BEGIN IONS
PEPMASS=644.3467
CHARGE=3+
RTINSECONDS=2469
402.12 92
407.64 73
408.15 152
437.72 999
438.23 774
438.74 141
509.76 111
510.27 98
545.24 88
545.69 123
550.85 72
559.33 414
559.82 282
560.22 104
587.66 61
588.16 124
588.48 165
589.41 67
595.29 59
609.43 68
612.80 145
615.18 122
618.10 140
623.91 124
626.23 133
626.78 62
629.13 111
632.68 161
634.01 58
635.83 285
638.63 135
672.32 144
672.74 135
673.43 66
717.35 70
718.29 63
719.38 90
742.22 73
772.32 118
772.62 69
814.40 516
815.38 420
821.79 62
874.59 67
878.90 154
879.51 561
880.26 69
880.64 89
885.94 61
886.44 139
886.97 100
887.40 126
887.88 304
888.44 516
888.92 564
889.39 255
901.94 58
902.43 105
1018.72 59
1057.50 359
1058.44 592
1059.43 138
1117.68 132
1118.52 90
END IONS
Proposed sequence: (tmtpro)-RAVQDGSVPEAQVDR, probability 0.99
Mods: a TMTpro tag on the N-terminus
Chemical formula: C74[13C]7H136N24[15N]2O28
Precursor error: -0.5 ppm
Matched intensity: 32%
Cleavages seen: 8 of 14
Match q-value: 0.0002
Taxon: Streptomyces formicae
Peak annotations: {"588.48": "y_5", "717.35": "y_6", "814.40": "y_7", "408.15": "y_7^2", "1057.50": "y_10", "874.59": "b_5", "437.72": "b_5^2", "1018.72": "b_7", "509.76": "b_7^2", "1117.68": "b_8", "559.33": "b_8^2", "672.32": "b_10^2", "772.32": "b_12^2", "821.79": "b_13^2", "878.90": "b_14^2", "638.63": "prec-H2O^3", "589.41": "y_5 iso1", "1118.52": "b_8 iso1"}

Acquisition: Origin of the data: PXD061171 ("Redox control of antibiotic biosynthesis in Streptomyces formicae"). The sample material stems from Streptomyces formicae. Experimental condition: material: whole-cell biomass; medium: SFM agar; time: 5 days growth. The digestion used trypsin. Setup: Orbitrap Eclipse, CID. Fragment masses are of low resolution, good to about 0.5 m/z.